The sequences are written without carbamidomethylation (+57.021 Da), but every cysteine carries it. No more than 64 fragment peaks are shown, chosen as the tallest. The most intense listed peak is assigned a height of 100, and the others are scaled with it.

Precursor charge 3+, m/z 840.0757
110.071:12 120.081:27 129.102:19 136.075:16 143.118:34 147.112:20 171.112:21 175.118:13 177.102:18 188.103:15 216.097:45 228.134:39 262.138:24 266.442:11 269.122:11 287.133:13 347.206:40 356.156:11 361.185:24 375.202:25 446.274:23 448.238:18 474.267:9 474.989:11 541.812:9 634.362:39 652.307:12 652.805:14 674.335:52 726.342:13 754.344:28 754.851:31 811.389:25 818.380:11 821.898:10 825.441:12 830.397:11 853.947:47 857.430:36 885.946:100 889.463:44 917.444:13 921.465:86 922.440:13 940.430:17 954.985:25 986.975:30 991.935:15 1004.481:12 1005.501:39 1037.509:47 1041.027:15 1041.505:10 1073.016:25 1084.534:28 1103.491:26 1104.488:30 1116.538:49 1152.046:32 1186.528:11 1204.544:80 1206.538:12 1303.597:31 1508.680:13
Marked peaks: y(1) +R 175.118, y(12)^2 634.362, y(16)^2 857.430, y(17)^2 +G 885.946, y(18)^2 +A 921.465, y(19)^2 +M 986.975, y(20)^2 +T 1037.509, y(21)^2 +A 1073.016, y(22)^2 +S 1116.538, y(23)^2 +A 1152.046, b(2) +NT 216.097, b(3) +A 287.133, y(16)-CH4SO^2 825.441, y(17)-CH4SO^2 853.947, y(18)-CH4SO^2 889.463, y(19)-CH4SO^2 954.985, y(20)-CH4SO^2 1005.501, y(21)-CH4SO^2 1041.027, b(3)-H2O 269.122, b(4)-H2O 356.156, a(2) 188.103
Rank 1: NTASATMAGPSM[Oxidation]DGSNLIVGQARPR - high
Elemental formula: C101H172N34O37S2; Matched intensity: 45%; Bond coverage: 10 of 24; Observed mass: 2517.205 Da

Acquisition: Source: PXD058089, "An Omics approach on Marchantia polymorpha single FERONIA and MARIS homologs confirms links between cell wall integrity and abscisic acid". Sample source (organism): Marchantia polymorpha. Sample conditions: run type: fraction series; material: thallus with rhizoids; pooled conditions: Tak-1, Tak-2, Mpfer-1, Mpmri-1; extract: strong cation exchange fractionation; fraction: SCX fraction 8. enzyme=trypsin. Instrument and fragmentation method: Q Exactive Plus, HCD.